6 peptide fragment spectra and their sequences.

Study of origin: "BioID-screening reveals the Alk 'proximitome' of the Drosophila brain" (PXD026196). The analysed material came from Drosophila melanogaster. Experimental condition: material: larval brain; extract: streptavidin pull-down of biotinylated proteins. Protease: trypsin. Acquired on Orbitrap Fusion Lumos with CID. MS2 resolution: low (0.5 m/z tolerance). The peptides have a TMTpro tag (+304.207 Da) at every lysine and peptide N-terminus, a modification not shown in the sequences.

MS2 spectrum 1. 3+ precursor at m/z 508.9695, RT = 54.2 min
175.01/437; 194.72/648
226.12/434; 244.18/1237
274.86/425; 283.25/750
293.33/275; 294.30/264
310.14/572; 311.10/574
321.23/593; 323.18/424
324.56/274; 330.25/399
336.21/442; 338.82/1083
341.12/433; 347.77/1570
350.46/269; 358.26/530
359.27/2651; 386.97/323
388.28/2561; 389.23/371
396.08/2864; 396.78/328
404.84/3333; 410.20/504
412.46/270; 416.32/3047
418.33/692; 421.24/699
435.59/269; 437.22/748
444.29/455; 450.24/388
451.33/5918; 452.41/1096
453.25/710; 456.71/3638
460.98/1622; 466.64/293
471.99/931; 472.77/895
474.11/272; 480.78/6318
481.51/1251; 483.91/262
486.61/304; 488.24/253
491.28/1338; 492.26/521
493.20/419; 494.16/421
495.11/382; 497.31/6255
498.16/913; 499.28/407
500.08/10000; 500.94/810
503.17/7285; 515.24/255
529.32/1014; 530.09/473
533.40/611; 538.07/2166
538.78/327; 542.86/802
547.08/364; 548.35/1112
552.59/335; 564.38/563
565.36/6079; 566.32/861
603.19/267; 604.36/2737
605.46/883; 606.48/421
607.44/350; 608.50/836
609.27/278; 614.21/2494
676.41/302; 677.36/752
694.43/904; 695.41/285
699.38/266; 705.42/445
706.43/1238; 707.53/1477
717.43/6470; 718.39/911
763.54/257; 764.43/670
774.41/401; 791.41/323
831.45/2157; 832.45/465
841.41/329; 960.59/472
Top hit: IDALNENK
P(correct): 0.99
Matched intensity: 48%; Backbone bonds with an ion: 7 of 7; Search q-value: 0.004; Protein match: Beta-lactoglobulin (LGB, P02754); Protein positions: 100-107
Assigned peaks: 347.77 -> y3(2+), 359.27 -> b4(2+), 404.84 -> y4(2+), 416.32 -> b5(2+), 418.33 -> b1, 451.33 -> y1, 452.41 -> y1 M+1, 471.99 -> b6-18(2+), 480.78 -> b6(2+), 503.17 -> prec-18(3+), 533.40 -> b2, 538.07 -> b7(2+), 548.35 -> y2-17, 565.36 -> y2, 566.32 -> y2 M+1, 604.36 -> b3, 605.46 -> b3 M+1, 676.41 -> y3-18, 677.36 -> y3-17, 694.43 -> y3, 695.41 -> y3 M+1, 717.43 -> b4, 718.39 -> b4 M+1, 831.45 -> b5, 832.45 -> b5 M+1, 960.59 -> b6

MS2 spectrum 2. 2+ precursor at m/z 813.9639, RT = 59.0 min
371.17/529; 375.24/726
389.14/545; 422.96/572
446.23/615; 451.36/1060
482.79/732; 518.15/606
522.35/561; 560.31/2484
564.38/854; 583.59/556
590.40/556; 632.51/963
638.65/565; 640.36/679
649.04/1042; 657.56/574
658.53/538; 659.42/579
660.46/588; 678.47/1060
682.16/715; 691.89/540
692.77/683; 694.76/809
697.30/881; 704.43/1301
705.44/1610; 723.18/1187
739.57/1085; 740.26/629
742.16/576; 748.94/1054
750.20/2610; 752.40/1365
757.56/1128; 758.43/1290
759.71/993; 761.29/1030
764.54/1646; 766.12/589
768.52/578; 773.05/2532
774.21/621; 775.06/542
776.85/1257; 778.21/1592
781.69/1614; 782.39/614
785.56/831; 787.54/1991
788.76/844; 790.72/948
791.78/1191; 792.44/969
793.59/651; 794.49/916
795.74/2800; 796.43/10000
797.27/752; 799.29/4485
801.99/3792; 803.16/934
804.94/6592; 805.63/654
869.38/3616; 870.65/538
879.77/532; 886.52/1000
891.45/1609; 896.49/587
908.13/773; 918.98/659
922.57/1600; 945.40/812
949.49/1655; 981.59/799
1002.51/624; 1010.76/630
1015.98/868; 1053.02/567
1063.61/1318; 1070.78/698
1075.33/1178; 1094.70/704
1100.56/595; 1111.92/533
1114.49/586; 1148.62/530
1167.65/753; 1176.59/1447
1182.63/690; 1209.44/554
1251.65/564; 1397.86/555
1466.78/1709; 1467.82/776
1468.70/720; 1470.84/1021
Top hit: ATLDEDNLK
P(correct): 0.90
Matched intensity: 16%; Backbone bonds with an ion: 6 of 8; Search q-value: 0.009; Protein match: Heat shock 70 kDa protein cognate 4 (Hsc70-4, P11147); Protein positions: 551-559
Assigned peaks: 451.36 -> y1, 564.38 -> y2, 590.40 -> b3, 660.46 -> y3-18, 678.47 -> y3, 705.44 -> b4, 804.94 -> prec-18(2+), 922.57 -> y5, 949.49 -> b6, 1063.61 -> b7, 1148.62 -> a8, 1176.59 -> b8, 1251.65 -> y8

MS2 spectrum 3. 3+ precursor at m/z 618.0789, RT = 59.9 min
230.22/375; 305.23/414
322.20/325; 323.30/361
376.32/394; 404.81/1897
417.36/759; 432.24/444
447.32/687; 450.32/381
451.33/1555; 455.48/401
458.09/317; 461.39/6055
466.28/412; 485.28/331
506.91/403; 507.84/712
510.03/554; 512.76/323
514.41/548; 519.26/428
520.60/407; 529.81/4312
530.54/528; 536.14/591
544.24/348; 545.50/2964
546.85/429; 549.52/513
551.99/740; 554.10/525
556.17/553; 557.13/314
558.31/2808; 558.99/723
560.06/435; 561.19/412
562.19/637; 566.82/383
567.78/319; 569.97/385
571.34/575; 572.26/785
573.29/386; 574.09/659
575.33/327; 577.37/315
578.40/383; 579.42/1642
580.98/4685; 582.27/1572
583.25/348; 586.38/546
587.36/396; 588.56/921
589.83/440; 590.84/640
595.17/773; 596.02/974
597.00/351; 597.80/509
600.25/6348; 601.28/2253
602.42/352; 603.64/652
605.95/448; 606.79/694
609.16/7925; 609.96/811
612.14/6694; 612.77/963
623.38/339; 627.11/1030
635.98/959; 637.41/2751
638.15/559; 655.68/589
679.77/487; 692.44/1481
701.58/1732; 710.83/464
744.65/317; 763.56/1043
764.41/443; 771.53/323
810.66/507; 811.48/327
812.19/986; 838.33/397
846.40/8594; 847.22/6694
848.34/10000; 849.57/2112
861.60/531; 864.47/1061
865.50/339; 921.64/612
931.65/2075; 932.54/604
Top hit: AKLPAAIQK
P(correct): 0.99
Matched intensity: 29%; Backbone bonds with an ion: 7 of 8; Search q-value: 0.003
Assigned peaks: 376.32 -> b1, 404.81 -> b2(2+), 451.33 -> y1, 461.39 -> b3(2+), 545.50 -> b5(2+), 579.42 -> y2, 580.98 -> b6(2+), 612.14 -> prec-18(3+), 637.41 -> b7(2+), 692.44 -> y3, 701.58 -> b8(2+), 763.56 -> y4, 764.41 -> y4 M+1, 921.64 -> b3, 931.65 -> y6, 932.54 -> y6 M+1

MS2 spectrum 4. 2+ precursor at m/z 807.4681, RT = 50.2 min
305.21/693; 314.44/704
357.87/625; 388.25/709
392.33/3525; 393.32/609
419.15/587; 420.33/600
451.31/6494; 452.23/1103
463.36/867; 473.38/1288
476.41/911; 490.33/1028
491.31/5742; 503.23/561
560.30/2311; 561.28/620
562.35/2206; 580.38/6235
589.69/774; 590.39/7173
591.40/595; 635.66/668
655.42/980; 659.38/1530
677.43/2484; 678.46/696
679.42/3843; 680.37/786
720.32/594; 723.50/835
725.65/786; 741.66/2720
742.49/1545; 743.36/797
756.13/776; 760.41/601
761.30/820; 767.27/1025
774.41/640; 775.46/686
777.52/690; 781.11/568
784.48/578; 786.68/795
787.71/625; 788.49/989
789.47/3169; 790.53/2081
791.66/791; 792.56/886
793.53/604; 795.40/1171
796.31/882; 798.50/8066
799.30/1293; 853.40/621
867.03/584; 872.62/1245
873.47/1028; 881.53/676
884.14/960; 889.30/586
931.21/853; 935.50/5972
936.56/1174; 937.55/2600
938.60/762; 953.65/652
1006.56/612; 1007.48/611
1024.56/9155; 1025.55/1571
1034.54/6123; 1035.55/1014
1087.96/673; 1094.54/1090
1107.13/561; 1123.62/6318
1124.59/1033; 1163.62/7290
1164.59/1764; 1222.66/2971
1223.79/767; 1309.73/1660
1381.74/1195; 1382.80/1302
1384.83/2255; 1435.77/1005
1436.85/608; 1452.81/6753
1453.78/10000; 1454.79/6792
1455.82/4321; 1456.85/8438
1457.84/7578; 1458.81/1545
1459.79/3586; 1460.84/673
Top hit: SVVSEEVEK
P(correct): 0.99
Matched intensity: 49%; Backbone bonds with an ion: 7 of 8; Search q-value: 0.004; Protein match: Ribosomal L1 domain-containing protein CG13096 (CG13096, Q9VLK2); Protein positions: 283-291
Assigned peaks: 392.33 -> b1, 393.32 -> b1 M+1, 451.31 -> y1, 452.23 -> y1 M+1, 463.36 -> a2, 473.38 -> b2-18, 491.31 -> b2, 562.35 -> a3 or y2-18, 580.38 -> y2, 590.39 -> b3, 591.40 -> b3 M+1, 659.38 -> b4-18, 677.43 -> b4, 678.46 -> b4 M+1, 679.42 -> y3, 680.37 -> y3 M+1, 788.49 -> b5-18, 798.50 -> prec-18(2+), 935.50 -> b6, 936.56 -> b6 M+1, 937.55 -> y5, 938.60 -> y5 M+1, 1024.56 -> y6, 1025.55 -> y6 M+1, 1034.54 -> b7, 1035.55 -> b7 M+1, 1123.62 -> y7, 1124.59 -> y7 M+1, 1163.62 -> b8, 1164.59 -> b8 M+1, 1222.66 -> y8, 1223.79 -> y8 M+1

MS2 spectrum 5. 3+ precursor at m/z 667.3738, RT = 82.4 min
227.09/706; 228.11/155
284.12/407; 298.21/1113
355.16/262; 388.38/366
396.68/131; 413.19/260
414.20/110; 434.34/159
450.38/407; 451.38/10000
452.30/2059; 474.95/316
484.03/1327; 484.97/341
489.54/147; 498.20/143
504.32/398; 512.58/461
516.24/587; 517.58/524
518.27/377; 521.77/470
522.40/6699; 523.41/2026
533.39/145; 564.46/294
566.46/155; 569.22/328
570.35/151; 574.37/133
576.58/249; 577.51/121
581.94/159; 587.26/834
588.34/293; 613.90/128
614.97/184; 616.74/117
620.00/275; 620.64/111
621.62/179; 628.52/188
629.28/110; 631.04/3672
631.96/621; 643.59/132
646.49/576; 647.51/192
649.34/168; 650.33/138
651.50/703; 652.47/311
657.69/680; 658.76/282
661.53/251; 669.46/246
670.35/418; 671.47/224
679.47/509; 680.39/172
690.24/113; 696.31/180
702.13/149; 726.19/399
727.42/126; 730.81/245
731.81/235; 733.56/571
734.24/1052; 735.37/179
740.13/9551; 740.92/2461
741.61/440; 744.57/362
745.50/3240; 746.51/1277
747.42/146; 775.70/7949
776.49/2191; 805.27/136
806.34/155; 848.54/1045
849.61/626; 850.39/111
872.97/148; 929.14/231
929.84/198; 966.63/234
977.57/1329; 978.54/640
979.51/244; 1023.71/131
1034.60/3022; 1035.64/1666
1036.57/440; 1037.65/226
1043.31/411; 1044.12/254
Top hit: EVLVCEGPEAFAK
P(correct): 0.99
Matched intensity: 69%; Backbone bonds with an ion: 10 of 12; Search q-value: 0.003; Protein match: Pyruvate carboxylase (Pcb, Q0E9E2); Protein positions: 562-574
Assigned peaks: 451.38 -> y1, 452.30 -> y1 M+1, 484.03 -> y6(2+), 522.40 -> y2, 523.41 -> y2 M+1, 631.04 -> b9(2+), 646.49 -> b3, 647.51 -> b3 M+1, 651.50 -> y3-18, 669.46 -> y3, 734.24 -> y11(2+), 740.13 -> b11(2+), 745.50 -> b4, 746.51 -> b4 M+1, 775.70 -> b12(2+), 848.54 -> b5, 849.61 -> b5 M+1, 966.63 -> y6, 977.57 -> b6, 978.54 -> b6 M+1, 1034.60 -> b7, 1035.64 -> b7 M+1

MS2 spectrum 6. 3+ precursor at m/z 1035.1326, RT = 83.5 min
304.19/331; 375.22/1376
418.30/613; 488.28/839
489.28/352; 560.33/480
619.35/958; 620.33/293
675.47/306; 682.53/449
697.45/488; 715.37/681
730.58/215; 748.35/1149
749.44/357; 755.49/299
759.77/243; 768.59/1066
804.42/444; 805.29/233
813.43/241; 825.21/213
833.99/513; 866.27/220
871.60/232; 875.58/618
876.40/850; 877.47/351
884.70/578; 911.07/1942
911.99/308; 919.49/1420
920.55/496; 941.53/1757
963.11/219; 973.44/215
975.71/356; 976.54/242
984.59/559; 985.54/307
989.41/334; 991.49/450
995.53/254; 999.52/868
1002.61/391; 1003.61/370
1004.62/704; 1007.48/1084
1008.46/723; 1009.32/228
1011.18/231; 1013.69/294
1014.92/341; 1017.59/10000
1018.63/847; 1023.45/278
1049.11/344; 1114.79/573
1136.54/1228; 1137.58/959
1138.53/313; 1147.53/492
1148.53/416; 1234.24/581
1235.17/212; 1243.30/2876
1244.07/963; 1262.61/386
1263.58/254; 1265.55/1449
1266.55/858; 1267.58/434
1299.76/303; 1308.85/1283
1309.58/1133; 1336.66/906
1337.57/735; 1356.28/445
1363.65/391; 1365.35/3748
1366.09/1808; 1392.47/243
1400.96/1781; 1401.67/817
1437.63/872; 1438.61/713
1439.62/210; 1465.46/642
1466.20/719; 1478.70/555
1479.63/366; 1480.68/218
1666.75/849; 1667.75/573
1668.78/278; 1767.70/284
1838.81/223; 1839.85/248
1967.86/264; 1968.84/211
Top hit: IAADEDIDDTDGMTAEEMQEMLAER
P(correct): 0.99
Matched intensity: 55%; Backbone bonds with an ion: 21 of 24; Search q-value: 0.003; Protein match: Peptidyl-prolyl cis-trans isomerase (Ppil4, Q9XYZ6); Protein positions: 191-215
Assigned peaks: 304.19 -> y2, 375.22 -> y3, 418.30 -> b1, 488.28 -> y4, 560.33 -> b3, 619.35 -> y5, 620.33 -> y5 M+1, 675.47 -> b4, 748.35 -> y6, 749.44 -> y6 M+1, 768.59 -> b12(2+), 804.42 -> b5, 805.29 -> b5 M+1, 813.43 -> y14(2+), 833.99 -> b13(2+), 876.40 -> y7, 877.47 -> y7 M+1, 911.07 -> b15-18(2+), 919.49 -> b6, 920.55 -> b6 M+1, 984.59 -> b16(2+), 1004.62 -> a7, 1007.48 -> y8, 1008.46 -> y8 M+1, 1049.11 -> b17(2+), 1136.54 -> y9, 1137.58 -> y9 M+1, 1147.53 -> b8, 1148.53 -> b8 M+1, 1243.30 -> b20(2+), 1262.61 -> b9, 1265.55 -> y10, 1266.55 -> y10 M+1, 1308.85 -> b21(2+), 1336.66 -> y11, 1337.57 -> y11 M+1, 1363.65 -> b10, 1365.35 -> b22(2+), 1400.96 -> b23(2+), 1437.63 -> y12, 1438.61 -> y12 M+1, 1478.70 -> b11, 1479.63 -> b11 M+1, 1666.75 -> b13, 1667.75 -> b13 M+1, 1838.81 -> b15, 1839.85 -> b15 M+1, 1967.86 -> b16, 1968.84 -> b16 M+1